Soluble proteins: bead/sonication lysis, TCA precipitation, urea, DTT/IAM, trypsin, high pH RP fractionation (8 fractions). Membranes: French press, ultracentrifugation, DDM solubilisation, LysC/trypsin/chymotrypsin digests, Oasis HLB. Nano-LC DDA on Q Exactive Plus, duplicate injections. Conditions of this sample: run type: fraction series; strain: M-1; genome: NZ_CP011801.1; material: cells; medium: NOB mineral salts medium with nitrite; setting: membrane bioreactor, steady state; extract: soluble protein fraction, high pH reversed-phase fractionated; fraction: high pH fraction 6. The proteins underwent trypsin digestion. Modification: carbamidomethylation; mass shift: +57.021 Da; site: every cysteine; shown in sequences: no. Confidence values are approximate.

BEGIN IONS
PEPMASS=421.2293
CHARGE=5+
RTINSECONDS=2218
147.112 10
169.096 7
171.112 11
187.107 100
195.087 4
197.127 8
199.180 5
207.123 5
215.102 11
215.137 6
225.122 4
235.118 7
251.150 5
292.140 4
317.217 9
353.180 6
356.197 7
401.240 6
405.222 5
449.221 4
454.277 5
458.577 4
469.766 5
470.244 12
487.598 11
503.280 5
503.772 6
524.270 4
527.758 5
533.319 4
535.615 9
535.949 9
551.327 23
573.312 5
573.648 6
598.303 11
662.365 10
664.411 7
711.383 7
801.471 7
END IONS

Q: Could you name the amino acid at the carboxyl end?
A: Lysine, K.

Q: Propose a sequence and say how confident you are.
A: DVGLIGSHGQTVHHLPHGIK (99%)

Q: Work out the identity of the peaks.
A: y1 (147.112); int GL (171.112); a2 (187.107); int HG (195.087); int PH-28 (207.123); b2 (215.102); int PH (235.118); int HL (251.150); int PHG (292.140); y3 (317.217); y7^2+ (401.240); int LPHG (405.222); y4 (454.277); y8^2+ (469.766); y13^3+ (487.598); y15^3+ (535.615); y15^3+ iso1 (535.949); y5 (551.327); y16^3+ (573.312); y16^3+ iso1 (573.648); y12^2+ (662.365); y6 (664.411); y7 (801.471)

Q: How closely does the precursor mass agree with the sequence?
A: The error is -3.8 ppm, given a calculated m/z of 421.2309.

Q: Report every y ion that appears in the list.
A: y1, y3, y4, y5, y6, y7, y8, y12, y13, y15 and y16.

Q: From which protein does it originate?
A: Anhydro-N-acetylmuramic acid kinase (anmK, A0A0K2G7A3), residues 89 to 108.